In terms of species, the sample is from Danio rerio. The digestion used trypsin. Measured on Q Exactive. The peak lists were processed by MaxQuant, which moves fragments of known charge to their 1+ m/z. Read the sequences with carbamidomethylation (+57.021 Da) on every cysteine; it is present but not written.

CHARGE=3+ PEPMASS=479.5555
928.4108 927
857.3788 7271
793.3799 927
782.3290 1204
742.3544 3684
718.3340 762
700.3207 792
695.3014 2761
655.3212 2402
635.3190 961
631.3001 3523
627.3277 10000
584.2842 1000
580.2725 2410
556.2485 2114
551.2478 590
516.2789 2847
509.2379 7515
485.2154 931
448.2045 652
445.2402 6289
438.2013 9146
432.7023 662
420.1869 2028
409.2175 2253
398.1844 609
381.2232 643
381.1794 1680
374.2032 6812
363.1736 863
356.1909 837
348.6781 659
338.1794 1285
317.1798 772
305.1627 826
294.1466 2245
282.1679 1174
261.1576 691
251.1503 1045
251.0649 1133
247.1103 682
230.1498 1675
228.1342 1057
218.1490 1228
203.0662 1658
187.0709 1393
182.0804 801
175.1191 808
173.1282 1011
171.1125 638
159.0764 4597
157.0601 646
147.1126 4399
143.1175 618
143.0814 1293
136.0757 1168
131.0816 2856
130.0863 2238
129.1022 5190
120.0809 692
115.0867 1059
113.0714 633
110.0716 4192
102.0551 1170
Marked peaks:
147.1126: y1 +K
294.1466: y2 +M[Oxidation]
381.1794: y3 +S
438.2013: y4 +G
509.2379: y5 +A
580.2725: y6 +A
695.3014: y7 +D
782.3290: y8 +S
159.0764: b2 +AS
409.2175: b4 +LH
556.2485: b5 +M[Oxidation]
655.3212: b6 +V
742.3544: b7 +S
857.3788: b8 +D
928.4108: b9 +A
129.1022: y1-H2O
130.0863: y1-NH3
230.1498: y2-CH4SO
317.1798: y3-CH4SO
363.1736: y3-H2O
374.2032: y4-CH4SO
420.1869: y4-H2O
445.2402: y5-CH4SO
516.2789: y6-CH4SO
631.3001: y7-CH4SO
718.3340: y8-CH4SO
793.3799: b8-CH4SO
131.0816: a2
381.2232: a4
627.3277: a6
115.0867: int AA-CO
143.0814: int AA
187.0709: int DA
203.0662: int SD
247.1103: int M[Oxidation]V
251.1503: int LH
338.1794: int SLH
398.1844: int LHM[Oxidation]
485.2154: int SLHM[Oxidation]
110.0716: immonium H
ID: ASLHM[Oxidation]VSDAAGSM[Oxidation]K
Probability: 0.99
PTMs: oxidation on M5 and oxidation on M13 | Theoretical neutral mass: 1435.6436 Da | Mass error: +0.8 ppm | Intensity explained: 85% | Backbone bonds with an ion: 11 of 13 | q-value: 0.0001 | Species: Danio rerio | Neutral mass: 1435.645 Da | Stretches of unproven order: A1-S2, L3-H4